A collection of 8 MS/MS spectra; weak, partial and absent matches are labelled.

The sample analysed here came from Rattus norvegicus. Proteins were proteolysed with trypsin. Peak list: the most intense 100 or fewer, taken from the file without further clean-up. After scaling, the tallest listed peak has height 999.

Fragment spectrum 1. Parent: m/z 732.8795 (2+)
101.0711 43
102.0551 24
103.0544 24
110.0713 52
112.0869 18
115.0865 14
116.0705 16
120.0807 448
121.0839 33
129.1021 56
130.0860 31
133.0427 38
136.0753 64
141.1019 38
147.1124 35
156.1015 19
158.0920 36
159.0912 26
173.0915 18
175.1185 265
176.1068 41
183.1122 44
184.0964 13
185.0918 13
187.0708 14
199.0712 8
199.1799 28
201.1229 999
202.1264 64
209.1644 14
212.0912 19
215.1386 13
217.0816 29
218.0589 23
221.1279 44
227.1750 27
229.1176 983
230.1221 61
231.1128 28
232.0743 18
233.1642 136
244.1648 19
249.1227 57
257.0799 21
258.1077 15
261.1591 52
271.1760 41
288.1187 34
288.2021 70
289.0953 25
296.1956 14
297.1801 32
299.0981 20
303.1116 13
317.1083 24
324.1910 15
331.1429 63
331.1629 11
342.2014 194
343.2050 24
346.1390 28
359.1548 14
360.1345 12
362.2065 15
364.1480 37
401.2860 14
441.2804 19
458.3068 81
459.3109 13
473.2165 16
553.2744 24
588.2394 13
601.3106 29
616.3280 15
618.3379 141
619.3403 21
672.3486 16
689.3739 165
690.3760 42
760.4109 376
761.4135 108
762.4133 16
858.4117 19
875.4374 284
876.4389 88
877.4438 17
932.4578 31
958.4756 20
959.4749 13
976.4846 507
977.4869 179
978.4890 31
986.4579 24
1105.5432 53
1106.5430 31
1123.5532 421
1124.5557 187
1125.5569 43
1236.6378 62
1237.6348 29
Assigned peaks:
- 175.1185: y1
- 288.2021: y2
- 401.2860: y3
- 458.3068: y4
- 618.3379: y5
- 689.3739: y6
- 760.4109: y7
- 875.4374: y8
- 976.4846: y9
- 1123.5532: y10
- 1236.6378: y11
- 229.1176: b2
- 342.2014: b3
- 158.0920: y1-NH3
- 271.1760: y2-NH3
- 441.2804: y4-NH3
- 601.3106: y5-NH3
- 672.3486: y6-NH3
- 858.4117: y8-NH3
- 958.4756: y9-H2O
- 1105.5432: y10-H2O
- 553.2744: y10-H2O²⁺
- 324.1910: b3-H2O
- 201.1229: a2
- 187.0708: int DA
- 199.0712: int TD-H2O
- 199.1799: int LL-CO
- 217.0816: int TD
- 218.0589: int C[Carbamidomethyl]G
- 221.1279: int FT-CO
- 227.1750: int LL
- 231.1128: int FT-H2O
- 232.0743: int AC[Carbamidomethyl]
- 233.1642: int LF-CO
- 249.1227: int FT
- 258.1077: int DAA
- 261.1591: int LF
- 288.1187: int TDA
- 289.0953: int AC[Carbamidomethyl]G
- 303.1116: int AAC[Carbamidomethyl]
- 331.1429: int C[Carbamidomethyl]GL
- 346.1390: int FTD-H2O
- 359.1548: int TDAA
- 360.1345: int AAC[Carbamidomethyl]G
- 362.2065: int LFT
- 364.1480: int FTD
- 112.0869: imm(R-NH3)
- 120.0807: imm(F)
- 133.0427: imm(C(cam))
- 121.0839: imm(F) 13C
- 202.1264: a2 13C
- 230.1221: b2 13C
- 343.2050: b3 13C
- 459.3109: y4 13C
- 619.3403: y5 13C
- 690.3760: y6 13C
- 761.4135: y7 13C
- 762.4133: y7 13C2
- 876.4389: y8 13C
- 877.4438: y8 13C2
- 959.4749: y9-H2O 13C
- 977.4869: y9 13C
- 978.4890: y9 13C2
- 1106.5430: y10-H2O 13C
- 1124.5557: y10 13C
- 1125.5569: y10 13C2
- 1237.6348: y11 13C
Top hit: DLLFTDAAC[Carbamidomethyl]GLLR, 0.99

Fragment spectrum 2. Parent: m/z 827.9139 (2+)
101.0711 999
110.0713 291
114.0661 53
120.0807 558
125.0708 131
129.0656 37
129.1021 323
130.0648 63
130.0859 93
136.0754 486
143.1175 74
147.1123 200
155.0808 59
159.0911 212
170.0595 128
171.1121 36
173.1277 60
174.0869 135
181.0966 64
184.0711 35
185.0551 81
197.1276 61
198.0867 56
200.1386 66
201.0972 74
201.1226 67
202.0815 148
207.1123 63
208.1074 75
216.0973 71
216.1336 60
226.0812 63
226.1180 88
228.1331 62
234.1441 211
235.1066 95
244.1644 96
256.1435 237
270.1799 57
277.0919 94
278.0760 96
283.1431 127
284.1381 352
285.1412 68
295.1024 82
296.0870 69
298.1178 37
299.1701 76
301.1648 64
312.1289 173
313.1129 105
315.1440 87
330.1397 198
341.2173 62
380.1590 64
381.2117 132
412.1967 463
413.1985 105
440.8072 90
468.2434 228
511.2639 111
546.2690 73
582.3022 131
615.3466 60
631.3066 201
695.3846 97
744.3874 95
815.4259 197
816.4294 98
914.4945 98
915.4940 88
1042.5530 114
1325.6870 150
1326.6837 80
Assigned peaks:
- 147.1123: y1
- 234.1441: y2
- 381.2117: y3
- 468.2434: y4
- 631.3066: y5
- 744.3874: y6
- 815.4259: y7
- 914.4945: y8
- 1042.5530: y9
- 1325.6870: y11
- 202.0815: b2
- 330.1397: b3
- 129.1021: y1-H2O
- 130.0859: y1-NH3
- 216.1336: y2-H2O
- 184.0711: b2-H2O
- 185.0551: b2-NH3
- 312.1289: b3-H2O
- 313.1129: b3-NH3
- 174.0869: a2
- 143.1175: int VA-CO
- 171.1121: int VA
- 198.0867: int SQ-H2O
- 200.1386: int QV-CO
- 207.1123: int SF-CO
- 216.0973: int SQ
- 226.1180: int QP
- 228.1331: int QV
- 235.1066: int SF
- 256.1435: int PW-CO
- 284.1381: int PW
- 299.1701: int QVA
- 315.1440: int WQ
- 412.1967: int QPW
- 511.2639: int PWQV
- 582.3022: int PWQVA
- 695.3846: int PWQVAL
- 101.0711: imm(Q)
- 120.0807: imm(F)
- 136.0754: imm(Y)
- 159.0911: imm(W)
- 285.1412: int PW 13C
- 413.1985: int QPW 13C
- 816.4294: y7 13C
- 915.4940: y8 13C
- 1326.6837: y11 13C
Top hit: NSQPWQVALYSFSK, 0.99

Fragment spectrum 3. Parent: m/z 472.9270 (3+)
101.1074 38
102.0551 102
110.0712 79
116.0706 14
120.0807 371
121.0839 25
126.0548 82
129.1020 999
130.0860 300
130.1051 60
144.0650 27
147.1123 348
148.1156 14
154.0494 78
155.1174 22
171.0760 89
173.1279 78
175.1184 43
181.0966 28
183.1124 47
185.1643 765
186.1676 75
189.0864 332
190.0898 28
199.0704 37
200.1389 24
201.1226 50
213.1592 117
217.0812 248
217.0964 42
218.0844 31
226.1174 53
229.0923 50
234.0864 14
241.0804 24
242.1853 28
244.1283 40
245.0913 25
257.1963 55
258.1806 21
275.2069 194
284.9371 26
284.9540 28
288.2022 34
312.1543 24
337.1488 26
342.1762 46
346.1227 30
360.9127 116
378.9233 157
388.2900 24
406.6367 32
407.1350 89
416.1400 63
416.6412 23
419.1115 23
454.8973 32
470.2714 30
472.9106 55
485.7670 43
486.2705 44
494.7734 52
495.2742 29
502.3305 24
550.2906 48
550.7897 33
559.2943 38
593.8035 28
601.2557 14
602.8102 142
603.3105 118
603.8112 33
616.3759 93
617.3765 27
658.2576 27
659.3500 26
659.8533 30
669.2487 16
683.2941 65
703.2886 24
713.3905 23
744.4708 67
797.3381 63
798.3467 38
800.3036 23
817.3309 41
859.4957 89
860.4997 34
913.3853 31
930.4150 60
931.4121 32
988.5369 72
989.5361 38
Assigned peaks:
- 147.1123: y1
- 275.2069: y2
- 388.2900: y3
- 502.3305: y4
- 616.3759: y5
- 744.4708: y6
- 859.4957: y7
- 988.5369: y8
- 494.7734: y8²⁺
- 559.2943: y9²⁺
- 602.8102: y10²⁺
- 659.3500: y11²⁺
- 213.1592: b2
- 129.1020: y1-H2O
- 130.0860: y1-NH3
- 257.1963: y2-H2O
- 258.1806: y2-NH3
- 485.7670: y8-H2O²⁺
- 550.2906: y9-H2O²⁺
- 593.8035: y10-H2O²⁺
- 185.1643: a2
- 342.1762: int NNI
- 346.1227: int SEE
- 470.2714: int KNNI
- 101.1074: imm(K)
- 102.0551: imm(E)
- 130.1051: y1-H2O 13C
- 148.1156: y1 13C
- 186.1676: a2 13C
- 486.2705: y8-H2O²⁺ 13C
- 495.2742: y8²⁺ 13C
- 550.7897: y9-H2O²⁺ 13C
- 603.3105: y10²⁺ 13C
- 603.8112: y10²⁺ 13C2
- 617.3765: y5 13C
- 659.8533: y11²⁺ 13C
- 860.4997: y7 13C
- 989.5361: y8 13C
Top hit: VLSEEDKNNIKK, 0.99

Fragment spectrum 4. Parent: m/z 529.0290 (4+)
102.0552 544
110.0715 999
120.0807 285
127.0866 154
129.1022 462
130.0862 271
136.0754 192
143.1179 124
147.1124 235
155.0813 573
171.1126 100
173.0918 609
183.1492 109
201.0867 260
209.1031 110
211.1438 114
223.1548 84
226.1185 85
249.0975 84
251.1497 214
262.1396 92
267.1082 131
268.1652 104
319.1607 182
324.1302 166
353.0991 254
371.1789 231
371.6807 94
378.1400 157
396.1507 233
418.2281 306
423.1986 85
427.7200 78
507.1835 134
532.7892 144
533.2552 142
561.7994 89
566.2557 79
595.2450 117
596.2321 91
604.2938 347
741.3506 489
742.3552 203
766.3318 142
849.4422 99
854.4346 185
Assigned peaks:
- 147.1124: y1
- 262.1396: y2
- 319.1607: y3
- 418.2281: y4
- 533.2552: y5
- 604.2938: y6
- 741.3506: y7
- 371.1789: y7²⁺
- 854.4346: y8
- 427.7200: y8²⁺
- 532.7892: y10²⁺
- 201.0867: b2
- 596.2321: b5
- 766.3318: b7
- 129.1022: y1-H2O
- 130.0862: y1-NH3
- 173.0918: a2
- 127.0866: int GP-CO
- 143.1179: int LG-CO
- 155.0813: int GP
- 171.1126: int LG
- 183.1492: int PL-CO
- 209.1031: int HA
- 211.1438: int PL
- 223.1548: int HL-CO
- 249.0975: int EH-H2O
- 251.1497: int HL
- 267.1082: int EH
- 268.1652: int LGP
- 324.1302: int HAD
- 378.1400: int EEH-H2O
- 396.1507: int EEH
- 423.1986: int HADV
- 102.0552: imm(E)
- 110.0715: imm(H)
- 371.6807: y7²⁺ 13C
- 742.3552: y7 13C
Top hit: AEEEHLGILGPLIHADVGDK, 0.99

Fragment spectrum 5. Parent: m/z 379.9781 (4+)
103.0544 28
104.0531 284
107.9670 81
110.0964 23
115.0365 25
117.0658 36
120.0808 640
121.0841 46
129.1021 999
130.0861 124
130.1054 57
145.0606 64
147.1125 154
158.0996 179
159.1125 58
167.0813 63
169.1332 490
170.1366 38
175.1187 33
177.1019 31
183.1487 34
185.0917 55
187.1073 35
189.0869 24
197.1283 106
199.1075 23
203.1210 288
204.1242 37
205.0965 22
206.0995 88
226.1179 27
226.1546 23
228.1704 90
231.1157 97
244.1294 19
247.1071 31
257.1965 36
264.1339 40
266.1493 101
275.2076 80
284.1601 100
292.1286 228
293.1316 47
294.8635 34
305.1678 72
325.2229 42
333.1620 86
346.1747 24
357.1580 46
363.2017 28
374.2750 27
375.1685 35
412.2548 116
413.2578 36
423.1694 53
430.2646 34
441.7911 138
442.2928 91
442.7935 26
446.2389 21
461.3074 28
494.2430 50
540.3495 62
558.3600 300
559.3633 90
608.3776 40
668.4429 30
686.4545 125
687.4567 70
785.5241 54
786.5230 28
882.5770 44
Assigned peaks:
- 147.1125: y1
- 275.2076: y2
- 374.2750: y3
- 461.3074: y4
- 558.3600: y5
- 686.4545: y6
- 785.5241: y7
- 882.5770: y8
- 441.7911: y8²⁺
- 294.8635: y8³⁺
- 231.1157: b2
- 375.1685: b4
- 129.1021: y1-H2O
- 130.0861: y1-NH3
- 257.1965: y2-H2O
- 540.3495: y5-H2O
- 668.4429: y6-H2O
- 357.1580: b4-H2O
- 203.1210: a2
- 117.0658: int SG-CO
- 145.0606: int SG
- 159.1125: int VS-CO
- 167.0813: int PS-H2O
- 169.1332: int PV-CO
- 177.1019: int GF-CO
- 185.0917: int PS
- 187.1073: int VS
- 197.1283: int PV
- 205.0965: int GF
- 226.1179: int VSG-H2O
- 226.1546: int KP
- 228.1704: int VK
- 244.1294: int VSG
- 266.1493: int PSV-H2O
- 284.1601: int PSV
- 292.1286: int SGF
- 325.2229: int PVK
- 412.2548: int VKPS
- 608.3776: int PVKPSV
- 104.0531: imm(M)
- 120.0808: imm(F)
- 121.0841: imm(F) 13C
- 130.1054: y1-H2O 13C
- 170.1366: int PV-CO 13C
- 204.1242: a2 13C
- 293.1316: int SGF 13C
- 413.2578: int VKPS 13C
- 442.2928: y8²⁺ 13C
- 442.7935: y8²⁺ 13C2
- 559.3633: y5 13C
- 687.4567: y6 13C
- 786.5230: y7 13C
Top hit: MVSGFIPVKPSVKK, 0.99

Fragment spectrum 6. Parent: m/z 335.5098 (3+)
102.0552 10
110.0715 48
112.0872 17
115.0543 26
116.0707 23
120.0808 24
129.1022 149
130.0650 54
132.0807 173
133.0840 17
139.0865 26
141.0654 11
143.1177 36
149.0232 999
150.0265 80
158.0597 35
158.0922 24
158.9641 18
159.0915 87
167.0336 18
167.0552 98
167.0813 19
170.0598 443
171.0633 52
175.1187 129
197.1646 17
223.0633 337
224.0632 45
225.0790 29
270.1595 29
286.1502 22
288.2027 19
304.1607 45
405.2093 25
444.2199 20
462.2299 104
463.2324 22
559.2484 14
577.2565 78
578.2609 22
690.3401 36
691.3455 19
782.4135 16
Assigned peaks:
- 175.1187: y1
- 304.1607: y2
- 405.2093: y3
- 462.2299: y4
- 577.2565: y5
- 690.3401: y6
- 158.0922: b2²⁺
- 286.1502: y2-H2O
- 444.2199: y4-H2O
- 559.2484: y5-H2O
- 102.0552: imm(E)
- 112.0872: imm(R-NH3)
- 159.0915: imm(W)
- 463.2324: y4 13C
- 578.2609: y5 13C
- 691.3455: y6 13C
Top hit: WKIDGTER, 0.99

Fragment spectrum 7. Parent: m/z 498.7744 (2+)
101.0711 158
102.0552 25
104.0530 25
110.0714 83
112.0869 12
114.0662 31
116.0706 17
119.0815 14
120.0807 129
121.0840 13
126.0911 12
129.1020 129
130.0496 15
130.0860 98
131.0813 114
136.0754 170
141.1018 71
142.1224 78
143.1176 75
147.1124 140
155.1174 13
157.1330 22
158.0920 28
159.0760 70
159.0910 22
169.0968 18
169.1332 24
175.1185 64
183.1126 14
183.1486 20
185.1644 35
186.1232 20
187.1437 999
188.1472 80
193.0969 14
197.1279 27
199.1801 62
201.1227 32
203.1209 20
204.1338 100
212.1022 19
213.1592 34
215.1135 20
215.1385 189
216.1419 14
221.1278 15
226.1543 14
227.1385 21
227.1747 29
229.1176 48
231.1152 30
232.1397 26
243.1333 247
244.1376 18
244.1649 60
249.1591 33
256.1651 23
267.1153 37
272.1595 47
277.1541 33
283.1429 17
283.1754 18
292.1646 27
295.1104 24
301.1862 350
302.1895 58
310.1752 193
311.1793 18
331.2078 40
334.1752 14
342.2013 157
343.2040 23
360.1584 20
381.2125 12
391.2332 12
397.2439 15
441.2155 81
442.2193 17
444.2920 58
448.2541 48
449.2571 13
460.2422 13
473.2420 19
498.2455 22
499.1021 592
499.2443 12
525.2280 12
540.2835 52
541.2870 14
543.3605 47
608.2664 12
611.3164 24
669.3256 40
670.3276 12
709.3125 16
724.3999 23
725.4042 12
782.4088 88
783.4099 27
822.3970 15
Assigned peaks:
- 147.1124: y1
- 310.1752: y2
- 441.2155: y3
- 540.2835: y4
- 669.3256: y5
- 782.4088: y6
- 448.2541: y7²⁺
- 215.1385: b2
- 129.1020: y1-H2O
- 130.0860: y1-NH3
- 292.1646: y2-H2O
- 197.1279: b2-H2O
- 187.1437: a2
- 342.2013: int LEV
- 360.1584: int EVM
- 473.2420: int LEVM
- 102.0552: imm(E)
- 104.0530: imm(M)
- 136.0754: imm(Y)
- 188.1472: a2 13C
- 216.1419: b2 13C
- 311.1793: y2 13C
- 343.2040: int LEV 13C
- 442.2193: y3 13C
- 541.2870: y4 13C
- 670.3276: y5 13C
- 783.4099: y6 13C
Top hit: TILEVMYK, 0.99

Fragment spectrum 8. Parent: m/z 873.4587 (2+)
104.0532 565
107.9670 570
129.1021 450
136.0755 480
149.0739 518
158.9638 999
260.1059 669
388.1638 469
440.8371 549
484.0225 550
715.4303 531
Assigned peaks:
- 715.4303: y6
- 260.1059: b2
- 388.1638: b3
- 129.1021: y1-H2O
- 104.0532: imm(M)
Top hit: MQQVESSLQPETLKK, 0.60